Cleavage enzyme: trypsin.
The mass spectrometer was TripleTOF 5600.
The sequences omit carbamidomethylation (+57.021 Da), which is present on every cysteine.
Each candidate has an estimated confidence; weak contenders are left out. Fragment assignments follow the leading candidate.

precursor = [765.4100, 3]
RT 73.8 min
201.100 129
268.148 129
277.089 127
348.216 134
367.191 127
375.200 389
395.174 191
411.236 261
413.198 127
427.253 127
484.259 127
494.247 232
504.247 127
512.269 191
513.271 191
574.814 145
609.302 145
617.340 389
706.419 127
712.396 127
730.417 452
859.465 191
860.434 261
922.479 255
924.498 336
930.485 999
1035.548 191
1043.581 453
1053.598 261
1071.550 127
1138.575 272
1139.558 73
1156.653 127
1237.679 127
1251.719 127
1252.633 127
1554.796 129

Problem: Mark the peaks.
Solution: y8 at 930.485; y9 at 1043.581; y6 at 730.417; y3 at 375.200; b11 at 1138.575; b9 at 922.479; b5 at 512.269; y7 at 859.465; y14-H2O at 1554.796; b4 at 413.198; y4 at 504.247; y6-H2O at 712.396; y10 at 1156.653

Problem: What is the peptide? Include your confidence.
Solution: ESPVVPLAESELLAEILEEAR
Confidence: confident, 99%

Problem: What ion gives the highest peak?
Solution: m/z 930.485 is due to y8, that is, the last 8 residues (AEILEEAR), charge 1+.

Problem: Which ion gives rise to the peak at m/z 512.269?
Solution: The m/z 512.269 peak is b5, meaning the first 5 residues (ESPVV), charge 1+.